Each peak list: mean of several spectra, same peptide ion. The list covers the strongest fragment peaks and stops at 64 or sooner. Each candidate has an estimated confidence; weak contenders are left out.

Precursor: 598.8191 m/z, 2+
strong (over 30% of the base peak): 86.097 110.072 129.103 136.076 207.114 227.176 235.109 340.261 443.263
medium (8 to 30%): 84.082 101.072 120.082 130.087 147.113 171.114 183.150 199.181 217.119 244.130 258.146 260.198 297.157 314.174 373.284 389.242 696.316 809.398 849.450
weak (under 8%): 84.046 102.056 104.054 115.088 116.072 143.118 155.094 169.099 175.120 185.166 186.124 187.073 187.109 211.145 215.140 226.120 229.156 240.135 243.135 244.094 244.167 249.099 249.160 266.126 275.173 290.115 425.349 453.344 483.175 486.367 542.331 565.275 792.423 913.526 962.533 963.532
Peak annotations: immonium Q-17 84.046 | immonium K-17 84.082 | immonium L/I 86.097 | immonium Q 101.072 | y1-18 129.103 | y1-17 130.087 | immonium Y 136.076 | int. IG-28 143.118 | y1 147.113 | int. PA 169.099 | int. IG 171.114 | a2 207.114 | b2 235.109 | y2-17 258.146 | y2 275.173 | int. PAQ 297.157 | y4 443.263 | y5 542.331 | y7 792.423 | y8 849.450 | y9 962.533 | y9 isotope 963.532
Suggested sequence: AYIGSYVPAQK, very high
Mods: none
Molecular formula: C56H85N13O16
Monoisotopic mass: 1195.6237 Da
Cleavages seen: 7 of 10
Stretches of unproven order: A1-Y2, S5-Y6, P8-A9

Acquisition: Derived from Escherichia coli. Fragment ions were generated by HCD.